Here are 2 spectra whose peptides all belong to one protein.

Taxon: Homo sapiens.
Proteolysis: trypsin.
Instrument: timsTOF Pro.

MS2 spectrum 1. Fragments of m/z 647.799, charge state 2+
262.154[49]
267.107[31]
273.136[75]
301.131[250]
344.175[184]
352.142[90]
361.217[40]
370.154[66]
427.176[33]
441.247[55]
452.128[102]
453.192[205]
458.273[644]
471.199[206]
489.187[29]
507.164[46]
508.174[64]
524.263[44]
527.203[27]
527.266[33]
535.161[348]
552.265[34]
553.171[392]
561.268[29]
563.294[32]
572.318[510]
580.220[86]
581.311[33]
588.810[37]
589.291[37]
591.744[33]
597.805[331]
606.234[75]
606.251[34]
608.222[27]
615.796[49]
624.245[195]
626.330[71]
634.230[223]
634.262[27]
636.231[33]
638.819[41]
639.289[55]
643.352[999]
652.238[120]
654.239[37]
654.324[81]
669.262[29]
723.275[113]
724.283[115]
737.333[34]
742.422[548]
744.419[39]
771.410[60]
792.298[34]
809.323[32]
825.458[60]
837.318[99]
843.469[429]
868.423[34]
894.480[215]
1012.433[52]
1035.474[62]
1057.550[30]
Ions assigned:
- y2+ +SR, 262.154
- y3+ +V, 361.217
- y4+ +P, 458.273
- y5+ +N, 572.318
- y6+ +A, 643.352
- y7+ +V, 742.422
- y8+ +T, 843.469
- b2+ +HY, 301.131
- b3+ +C(+47.98), 452.128
- b4+ +T, 553.171
- b5+ +V, 652.238
- b6+ +A, 723.275
- b7+ +N, 837.318
- y4-NH3+, 441.247
- y6-NH3+, 626.330
- y8-H2O+, 825.458
- b4-H2O+, 535.161
- b5-H2O+, 634.230
- a2+, 273.136
- a5+, 624.245
- a7+, 809.323
- precursor-NH3++, 639.289
Candidates:
- HYC(+47.98)TVANPVSR [0.90]

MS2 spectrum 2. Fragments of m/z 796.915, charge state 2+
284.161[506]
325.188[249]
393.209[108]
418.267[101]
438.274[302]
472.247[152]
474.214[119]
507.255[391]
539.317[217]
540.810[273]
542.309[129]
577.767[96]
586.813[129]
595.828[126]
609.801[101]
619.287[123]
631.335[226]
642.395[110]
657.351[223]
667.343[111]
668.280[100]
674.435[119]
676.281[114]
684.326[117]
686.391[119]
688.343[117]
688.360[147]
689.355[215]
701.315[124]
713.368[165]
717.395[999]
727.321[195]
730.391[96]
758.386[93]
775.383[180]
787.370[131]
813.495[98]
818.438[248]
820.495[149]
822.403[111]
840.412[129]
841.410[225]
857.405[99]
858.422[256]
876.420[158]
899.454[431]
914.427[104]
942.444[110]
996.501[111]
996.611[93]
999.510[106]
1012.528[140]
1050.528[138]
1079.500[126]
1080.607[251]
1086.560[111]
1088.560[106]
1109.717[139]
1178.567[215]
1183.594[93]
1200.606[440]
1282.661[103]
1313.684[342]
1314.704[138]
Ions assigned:
- y3+ +LFN, 393.209
- y4+ +N, 507.255
- y6+ +PI, 717.395
- y7+ +T, 818.438
- y11+, 1178.567
- b6+, 631.335
- b7+ +G, 688.343
- b8+ +S, 775.383
- b9+ +T, 876.420
- b11+ +PI, 1086.560
- b12+ +N, 1200.606
- b13+ +L, 1313.684
- b3-H2O+, 284.161
- b9-H2O+, 858.422
- b12-NH3+, 1183.594
- int. PIN, 325.188
Candidates:
- STLITDGSTPINLFN [0.99]

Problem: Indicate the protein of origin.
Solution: Major vault protein (MVP, Q14764).

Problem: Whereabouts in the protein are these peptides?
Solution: HYCTVANPVSR (57-67), STLITDGSTPINLFN (829-843).

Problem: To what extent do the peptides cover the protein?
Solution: Coverage: 26 of 893 residues, 3%.